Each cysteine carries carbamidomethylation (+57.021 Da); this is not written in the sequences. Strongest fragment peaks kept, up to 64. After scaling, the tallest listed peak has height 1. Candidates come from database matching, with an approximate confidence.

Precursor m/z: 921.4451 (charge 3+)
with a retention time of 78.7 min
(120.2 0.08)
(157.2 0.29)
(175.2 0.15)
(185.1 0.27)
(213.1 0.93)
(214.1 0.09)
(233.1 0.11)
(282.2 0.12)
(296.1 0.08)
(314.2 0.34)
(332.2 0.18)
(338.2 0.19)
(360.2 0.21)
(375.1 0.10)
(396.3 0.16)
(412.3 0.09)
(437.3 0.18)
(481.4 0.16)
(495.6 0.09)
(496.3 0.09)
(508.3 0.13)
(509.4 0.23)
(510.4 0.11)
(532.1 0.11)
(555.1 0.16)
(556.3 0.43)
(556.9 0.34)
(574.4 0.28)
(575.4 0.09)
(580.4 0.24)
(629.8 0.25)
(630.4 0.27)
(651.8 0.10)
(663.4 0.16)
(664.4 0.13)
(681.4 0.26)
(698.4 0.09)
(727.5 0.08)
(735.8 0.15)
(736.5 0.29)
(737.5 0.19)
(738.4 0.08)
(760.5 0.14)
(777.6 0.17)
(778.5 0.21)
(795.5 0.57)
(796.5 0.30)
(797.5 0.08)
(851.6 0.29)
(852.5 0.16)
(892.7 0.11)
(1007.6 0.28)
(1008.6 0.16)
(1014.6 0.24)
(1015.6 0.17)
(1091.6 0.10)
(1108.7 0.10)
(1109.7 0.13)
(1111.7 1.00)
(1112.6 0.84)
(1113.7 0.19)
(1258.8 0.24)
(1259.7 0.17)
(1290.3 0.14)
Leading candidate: ALPPSNLATNPDTPDFPYNYHVYR
Probability correct: 0.99
Calculated monoisotopic mass: 2761.3136 Da | Error: -0.1 ppm | Share of listed intensity explained: 46% | Backbone bonds with an ion: 13 of 23 | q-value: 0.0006 | Observed mass: 2761.313 Da
Assignments: 120.2 is Imm-F, 157.2 is a2 or y1-H2O, 175.2 is y1, 185.1 is b2, 338.2 is y2, 437.3 is y3, 556.3 is y8^2 or y4-H2O, 574.4 is y4, 575.4 is y4 iso1, 580.4 is b6, 737.5 is y5, 738.4 is y5 iso1, 777.6 is y12-H2O^2, 795.5 is y20^3, 851.6 is y6, 852.5 is y6 iso1, 892.7 is y14^2, 1014.6 is y7, 1015.6 is y7 iso1, 1111.7 is y8, 1112.6 is y8 iso1, 1258.8 is y9, 1259.7 is y9 iso1

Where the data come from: organism=Fusarium oxysporum f. sp. lycopersici 4287. The study looks for fungal effectors (Early Root Compatibility effectors) that Fusarium oxysporum secretes during early growth on host and non-host plant roots. Secreted proteins were profiled by LC-MS/MS from apoplastic fluid of infected tomato roots or from fungal culture filtrate. Only one run, likely a culture filtrate sample, is included here. Sample conditions: strain: 4287; extract: secreted proteins, 3 kDa cutoff concentrate, in-gel trypsin digest. Proteins were subjected to digestion with trypsin. Instrument: LTQ Orbitrap Elite. Fragment masses are of low resolution, good to about 0.5 m/z.